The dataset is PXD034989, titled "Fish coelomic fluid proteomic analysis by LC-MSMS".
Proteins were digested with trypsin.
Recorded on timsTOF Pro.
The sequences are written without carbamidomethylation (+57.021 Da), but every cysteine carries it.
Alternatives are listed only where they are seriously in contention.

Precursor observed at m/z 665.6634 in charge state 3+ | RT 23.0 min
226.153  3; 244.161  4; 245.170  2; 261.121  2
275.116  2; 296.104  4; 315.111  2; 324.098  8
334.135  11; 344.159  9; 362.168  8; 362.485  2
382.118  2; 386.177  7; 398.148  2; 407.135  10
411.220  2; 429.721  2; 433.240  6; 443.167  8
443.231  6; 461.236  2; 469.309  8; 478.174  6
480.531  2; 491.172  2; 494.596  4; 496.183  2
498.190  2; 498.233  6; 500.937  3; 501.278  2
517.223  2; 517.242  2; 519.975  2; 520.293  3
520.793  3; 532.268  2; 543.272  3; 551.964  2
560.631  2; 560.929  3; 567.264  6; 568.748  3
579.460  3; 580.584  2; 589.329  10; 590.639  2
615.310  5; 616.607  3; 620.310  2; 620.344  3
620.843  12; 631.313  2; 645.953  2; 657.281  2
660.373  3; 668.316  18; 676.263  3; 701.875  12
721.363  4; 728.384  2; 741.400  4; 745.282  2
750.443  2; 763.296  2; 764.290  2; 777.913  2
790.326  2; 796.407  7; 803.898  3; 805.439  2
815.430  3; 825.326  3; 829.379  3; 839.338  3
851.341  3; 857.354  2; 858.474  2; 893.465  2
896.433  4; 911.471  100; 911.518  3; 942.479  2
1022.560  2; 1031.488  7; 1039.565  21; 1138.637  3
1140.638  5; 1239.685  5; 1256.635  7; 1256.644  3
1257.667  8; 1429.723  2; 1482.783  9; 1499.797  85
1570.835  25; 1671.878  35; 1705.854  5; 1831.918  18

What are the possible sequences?
- YCTAPYTVKPGQCPKPK (99%)

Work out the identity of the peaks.
226.15 [y2-H2O]; 244.16 [y2]; 261.12 [internal PY]; 296.10 [a2]; 324.10 [b2]; 344.16 [internal PYT-H2O]; 362.17 [internal PYT]; 407.14 [b3-H2O]; 443.17 [internal PGQC]; 461.24 [internal PYTV]; 469.31 [y4]; 478.17 [b4-H2O]; 496.18 [b4]; 520.29 [y9²⁺]; 589.33 [internal PYTVK]; 620.34 [y11²⁺]; 668.32 [internal PGQCPK]; 701.88 [y12²⁺]; 741.40 [y13-H2O²⁺]; 839.34 [b7-H2O]; 857.35 [b7]; 911.47 [y8]; 1039.57 [y9]; 1138.64 [y10]; 1239.69 [y11]; 1482.78 [y13-NH3]; 1499.80 [y13]; 1570.84 [y14]; 1671.88 [y15]; 1831.92 [y16]